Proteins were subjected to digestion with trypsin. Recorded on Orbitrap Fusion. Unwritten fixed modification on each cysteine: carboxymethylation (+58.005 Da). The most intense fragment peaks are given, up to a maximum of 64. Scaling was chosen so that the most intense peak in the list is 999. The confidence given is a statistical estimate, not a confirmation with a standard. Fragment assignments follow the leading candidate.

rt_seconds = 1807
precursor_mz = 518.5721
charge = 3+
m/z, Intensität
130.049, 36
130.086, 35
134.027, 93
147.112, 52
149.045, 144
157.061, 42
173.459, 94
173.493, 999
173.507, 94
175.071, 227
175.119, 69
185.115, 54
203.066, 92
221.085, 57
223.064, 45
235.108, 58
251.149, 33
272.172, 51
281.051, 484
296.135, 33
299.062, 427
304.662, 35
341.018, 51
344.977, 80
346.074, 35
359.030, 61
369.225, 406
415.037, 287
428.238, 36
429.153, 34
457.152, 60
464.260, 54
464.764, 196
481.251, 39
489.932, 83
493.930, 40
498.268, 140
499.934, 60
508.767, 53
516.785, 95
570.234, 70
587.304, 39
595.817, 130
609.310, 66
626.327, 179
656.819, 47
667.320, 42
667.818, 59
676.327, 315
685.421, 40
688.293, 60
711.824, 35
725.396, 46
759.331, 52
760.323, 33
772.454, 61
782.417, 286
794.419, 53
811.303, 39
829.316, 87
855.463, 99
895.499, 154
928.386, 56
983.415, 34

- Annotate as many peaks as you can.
  - a2, 175.071
- y1, 175.119
- y3++, 185.115
- b2, 203.066
- y2, 272.172
- internal SAH, 296.135
- y5-H2O++, 304.662
- b3-H2O, 346.074
- y3, 369.225
- internal CSAH, 457.152
- y4, 498.268
- y9++, 516.785
- y11-NH3++, 587.304
- y11++, 595.817
- y5, 626.327
- y12-H2O++, 667.320
- y12-NH3++, 667.818
- y12++, 676.327
- y6, 725.396
- y7, 782.417
- b8-H2O, 811.303
- b8, 829.316
- y8, 895.499
- b9, 928.386

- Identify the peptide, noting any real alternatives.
    DSCSAHLGVQEPPR [99%]